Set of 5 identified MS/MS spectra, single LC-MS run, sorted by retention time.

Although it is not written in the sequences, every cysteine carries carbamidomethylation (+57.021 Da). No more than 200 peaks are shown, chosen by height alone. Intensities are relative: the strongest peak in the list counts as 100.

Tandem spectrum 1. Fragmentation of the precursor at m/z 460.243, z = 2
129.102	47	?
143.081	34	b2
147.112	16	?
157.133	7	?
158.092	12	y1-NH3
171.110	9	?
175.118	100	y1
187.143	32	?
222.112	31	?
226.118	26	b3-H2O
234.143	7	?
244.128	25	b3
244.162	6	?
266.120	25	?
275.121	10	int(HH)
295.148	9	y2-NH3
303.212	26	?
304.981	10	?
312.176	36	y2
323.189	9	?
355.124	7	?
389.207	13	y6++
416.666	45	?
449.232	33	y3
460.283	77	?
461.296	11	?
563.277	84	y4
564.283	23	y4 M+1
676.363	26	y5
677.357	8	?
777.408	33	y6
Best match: AATINHHR - confident, 99%

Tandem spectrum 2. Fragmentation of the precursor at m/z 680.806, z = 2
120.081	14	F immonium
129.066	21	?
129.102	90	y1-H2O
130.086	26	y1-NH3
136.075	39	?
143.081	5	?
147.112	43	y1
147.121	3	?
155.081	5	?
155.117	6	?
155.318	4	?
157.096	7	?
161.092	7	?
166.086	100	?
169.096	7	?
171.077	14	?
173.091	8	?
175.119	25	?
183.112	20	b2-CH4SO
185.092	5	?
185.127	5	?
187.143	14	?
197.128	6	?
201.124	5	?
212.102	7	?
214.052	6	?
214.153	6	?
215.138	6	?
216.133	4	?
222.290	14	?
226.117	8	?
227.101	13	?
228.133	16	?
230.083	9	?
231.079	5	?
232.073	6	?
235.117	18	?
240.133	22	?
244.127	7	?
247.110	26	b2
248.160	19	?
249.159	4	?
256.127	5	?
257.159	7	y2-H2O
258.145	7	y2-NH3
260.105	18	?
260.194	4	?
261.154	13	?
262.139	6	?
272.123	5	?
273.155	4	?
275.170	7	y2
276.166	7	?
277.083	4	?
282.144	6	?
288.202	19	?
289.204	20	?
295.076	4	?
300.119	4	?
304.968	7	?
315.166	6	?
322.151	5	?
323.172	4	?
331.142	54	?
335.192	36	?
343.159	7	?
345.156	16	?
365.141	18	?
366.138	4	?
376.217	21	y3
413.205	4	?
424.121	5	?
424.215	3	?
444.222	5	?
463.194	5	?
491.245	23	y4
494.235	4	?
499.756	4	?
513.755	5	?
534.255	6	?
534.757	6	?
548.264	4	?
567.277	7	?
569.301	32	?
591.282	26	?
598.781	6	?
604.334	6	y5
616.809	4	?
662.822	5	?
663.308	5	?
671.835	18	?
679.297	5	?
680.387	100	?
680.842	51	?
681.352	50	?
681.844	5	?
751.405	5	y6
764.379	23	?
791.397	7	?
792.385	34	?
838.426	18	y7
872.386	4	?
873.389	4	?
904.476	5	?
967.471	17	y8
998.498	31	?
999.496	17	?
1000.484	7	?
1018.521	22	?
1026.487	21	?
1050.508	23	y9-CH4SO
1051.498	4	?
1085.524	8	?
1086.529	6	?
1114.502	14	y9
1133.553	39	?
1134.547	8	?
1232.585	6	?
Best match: VM[+15.9949]M[+15.9949]ESFIDTQK - confident, 99%

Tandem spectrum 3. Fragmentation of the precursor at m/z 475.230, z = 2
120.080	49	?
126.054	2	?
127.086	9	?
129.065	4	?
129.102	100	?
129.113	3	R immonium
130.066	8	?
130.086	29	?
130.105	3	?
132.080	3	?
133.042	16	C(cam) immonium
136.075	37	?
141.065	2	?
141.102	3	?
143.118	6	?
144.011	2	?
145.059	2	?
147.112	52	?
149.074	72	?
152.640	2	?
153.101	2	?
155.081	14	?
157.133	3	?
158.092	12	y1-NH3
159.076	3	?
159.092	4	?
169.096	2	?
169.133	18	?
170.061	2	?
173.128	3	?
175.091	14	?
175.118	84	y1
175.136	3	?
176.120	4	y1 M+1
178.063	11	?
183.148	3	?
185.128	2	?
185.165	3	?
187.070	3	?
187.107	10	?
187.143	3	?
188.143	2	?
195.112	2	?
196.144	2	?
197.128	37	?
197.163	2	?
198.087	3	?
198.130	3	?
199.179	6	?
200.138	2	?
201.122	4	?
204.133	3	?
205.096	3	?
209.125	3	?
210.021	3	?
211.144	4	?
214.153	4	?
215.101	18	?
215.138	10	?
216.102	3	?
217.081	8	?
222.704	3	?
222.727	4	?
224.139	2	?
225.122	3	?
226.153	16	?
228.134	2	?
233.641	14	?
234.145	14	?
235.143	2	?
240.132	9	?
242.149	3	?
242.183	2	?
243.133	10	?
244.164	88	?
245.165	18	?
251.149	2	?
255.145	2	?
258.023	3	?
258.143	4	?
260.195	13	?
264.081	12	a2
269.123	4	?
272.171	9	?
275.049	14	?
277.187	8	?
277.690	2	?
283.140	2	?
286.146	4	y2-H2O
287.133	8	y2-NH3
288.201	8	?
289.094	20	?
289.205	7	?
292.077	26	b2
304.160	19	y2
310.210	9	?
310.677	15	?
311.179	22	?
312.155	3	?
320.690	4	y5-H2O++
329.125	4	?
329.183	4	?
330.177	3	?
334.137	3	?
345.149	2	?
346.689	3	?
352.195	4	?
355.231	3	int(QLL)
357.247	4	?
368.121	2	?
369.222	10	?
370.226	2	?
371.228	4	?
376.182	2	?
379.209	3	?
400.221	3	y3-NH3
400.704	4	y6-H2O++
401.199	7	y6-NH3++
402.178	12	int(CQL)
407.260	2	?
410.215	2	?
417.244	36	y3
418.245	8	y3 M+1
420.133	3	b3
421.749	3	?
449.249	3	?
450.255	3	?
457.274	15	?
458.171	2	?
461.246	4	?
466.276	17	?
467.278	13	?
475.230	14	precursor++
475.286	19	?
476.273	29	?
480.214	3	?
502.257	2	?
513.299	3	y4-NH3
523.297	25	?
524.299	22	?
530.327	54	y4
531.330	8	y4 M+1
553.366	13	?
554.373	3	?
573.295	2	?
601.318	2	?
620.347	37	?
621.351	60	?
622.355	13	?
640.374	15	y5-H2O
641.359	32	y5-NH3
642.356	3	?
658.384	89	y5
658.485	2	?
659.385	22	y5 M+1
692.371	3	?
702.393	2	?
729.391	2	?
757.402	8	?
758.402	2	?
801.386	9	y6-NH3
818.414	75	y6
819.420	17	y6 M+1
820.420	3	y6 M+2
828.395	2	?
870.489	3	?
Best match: MCQLLER - confident, 99%
Looks chimeric with: LKEKEELPVIPK, 3+, precursor 474.95. Ions: 147.11 [y1]; 242.18 [b2]; 244.16 [y2]; 357.25 [y3]; 371.23 [b3]; 553.37 [y5]; 757.40 [b6]; 870.49 [b7]

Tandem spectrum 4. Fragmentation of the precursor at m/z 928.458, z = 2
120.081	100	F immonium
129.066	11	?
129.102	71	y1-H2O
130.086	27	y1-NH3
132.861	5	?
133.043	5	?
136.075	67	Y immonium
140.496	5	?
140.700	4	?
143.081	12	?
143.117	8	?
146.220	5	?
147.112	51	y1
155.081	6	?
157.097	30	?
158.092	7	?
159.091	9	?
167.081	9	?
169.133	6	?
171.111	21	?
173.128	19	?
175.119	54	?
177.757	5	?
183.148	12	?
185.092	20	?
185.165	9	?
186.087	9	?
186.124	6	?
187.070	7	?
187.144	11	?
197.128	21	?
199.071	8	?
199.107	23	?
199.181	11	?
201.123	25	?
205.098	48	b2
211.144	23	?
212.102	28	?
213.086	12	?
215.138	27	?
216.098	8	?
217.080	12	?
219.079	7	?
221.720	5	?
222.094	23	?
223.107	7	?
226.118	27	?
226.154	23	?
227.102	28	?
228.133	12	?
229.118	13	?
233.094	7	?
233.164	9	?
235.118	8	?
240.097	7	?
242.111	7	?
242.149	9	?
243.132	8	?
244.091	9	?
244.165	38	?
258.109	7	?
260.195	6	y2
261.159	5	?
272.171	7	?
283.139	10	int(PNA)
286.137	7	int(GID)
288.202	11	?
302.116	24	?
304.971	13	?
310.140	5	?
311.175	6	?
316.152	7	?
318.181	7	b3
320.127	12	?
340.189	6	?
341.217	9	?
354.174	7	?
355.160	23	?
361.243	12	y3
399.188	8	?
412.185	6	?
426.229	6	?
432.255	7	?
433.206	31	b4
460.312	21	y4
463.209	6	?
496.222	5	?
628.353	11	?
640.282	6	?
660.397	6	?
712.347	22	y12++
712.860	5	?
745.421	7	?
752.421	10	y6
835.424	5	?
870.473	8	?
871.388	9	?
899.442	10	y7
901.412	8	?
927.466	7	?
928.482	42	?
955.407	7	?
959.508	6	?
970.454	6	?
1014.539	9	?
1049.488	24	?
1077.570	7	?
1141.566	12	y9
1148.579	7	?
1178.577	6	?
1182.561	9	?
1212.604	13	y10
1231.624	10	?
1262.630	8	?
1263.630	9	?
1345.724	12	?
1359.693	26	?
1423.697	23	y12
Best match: FGIDPNAELM[+15.9949]YEVTLK - confident, 99%

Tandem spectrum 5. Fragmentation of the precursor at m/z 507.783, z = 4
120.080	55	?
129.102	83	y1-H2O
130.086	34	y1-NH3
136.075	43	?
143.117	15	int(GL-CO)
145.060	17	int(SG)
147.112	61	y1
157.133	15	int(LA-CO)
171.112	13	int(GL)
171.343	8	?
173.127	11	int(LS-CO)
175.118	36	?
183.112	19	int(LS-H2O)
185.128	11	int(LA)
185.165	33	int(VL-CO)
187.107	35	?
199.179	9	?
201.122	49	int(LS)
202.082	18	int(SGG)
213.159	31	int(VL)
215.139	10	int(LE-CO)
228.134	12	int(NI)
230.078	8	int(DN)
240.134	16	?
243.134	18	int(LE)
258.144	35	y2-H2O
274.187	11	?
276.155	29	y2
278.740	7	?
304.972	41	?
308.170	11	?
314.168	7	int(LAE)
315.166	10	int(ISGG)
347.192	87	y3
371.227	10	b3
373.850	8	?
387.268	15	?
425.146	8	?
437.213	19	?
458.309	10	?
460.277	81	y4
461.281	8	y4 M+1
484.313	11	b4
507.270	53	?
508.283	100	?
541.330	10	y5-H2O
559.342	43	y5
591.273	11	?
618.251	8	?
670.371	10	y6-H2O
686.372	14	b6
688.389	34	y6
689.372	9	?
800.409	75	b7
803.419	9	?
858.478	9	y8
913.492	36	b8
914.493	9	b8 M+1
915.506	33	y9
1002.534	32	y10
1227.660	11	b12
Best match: KLELSDNIISGGLEVLAEK - confident, 99%

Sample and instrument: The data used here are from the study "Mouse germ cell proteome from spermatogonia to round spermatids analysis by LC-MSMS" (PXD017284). Sample origin: Mus musculus. The sample: material: male germ cells; fraction: fraction 2. Enzyme used for proteolysis: trypsin. Acquisition details: instrument Q Exactive HF, fragmentation HCD.